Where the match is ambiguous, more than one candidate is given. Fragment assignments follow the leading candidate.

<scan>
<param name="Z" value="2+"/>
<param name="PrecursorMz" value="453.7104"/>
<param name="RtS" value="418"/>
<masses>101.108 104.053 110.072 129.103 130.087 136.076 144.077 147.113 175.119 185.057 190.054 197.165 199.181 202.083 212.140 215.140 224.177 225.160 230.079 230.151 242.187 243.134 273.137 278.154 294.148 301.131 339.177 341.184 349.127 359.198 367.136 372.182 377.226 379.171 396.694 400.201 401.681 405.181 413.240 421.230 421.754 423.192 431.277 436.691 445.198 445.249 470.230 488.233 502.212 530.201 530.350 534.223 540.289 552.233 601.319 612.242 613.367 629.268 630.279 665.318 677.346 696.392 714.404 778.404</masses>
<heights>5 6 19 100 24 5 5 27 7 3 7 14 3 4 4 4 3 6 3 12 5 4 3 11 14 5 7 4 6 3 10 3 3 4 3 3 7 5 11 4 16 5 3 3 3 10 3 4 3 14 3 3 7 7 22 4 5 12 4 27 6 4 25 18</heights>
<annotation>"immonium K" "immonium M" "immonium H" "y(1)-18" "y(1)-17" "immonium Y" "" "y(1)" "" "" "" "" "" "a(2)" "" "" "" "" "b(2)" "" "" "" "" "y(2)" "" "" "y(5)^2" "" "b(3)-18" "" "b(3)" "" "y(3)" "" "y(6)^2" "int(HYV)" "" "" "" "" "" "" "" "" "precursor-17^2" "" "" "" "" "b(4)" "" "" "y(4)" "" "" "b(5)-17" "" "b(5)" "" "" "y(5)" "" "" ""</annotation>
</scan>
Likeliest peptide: NDHYVMK (confident, 99%)
Modified residues: none; Formula: C39H59N11O12S; Intensity explained: 48%; Backbone bonds with an ion: 6 of 6; Source protein: non-specific serine/threonine protein kinase (PF3D7_0719200, C0H4N8); Position in protein: 26-32; Measured neutral mass: 905.406 Da; Residues whose order the peaks leave open: none

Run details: Organism of origin: Plasmodium falciparum 3D7. Recorded for this sample: strain: 3D7; material: gametocytes; extract: acid-extracted histones, in-gel digest. Proteins were cut into peptides with trypsin. Measurements were performed with Q Exactive Plus as the instrument.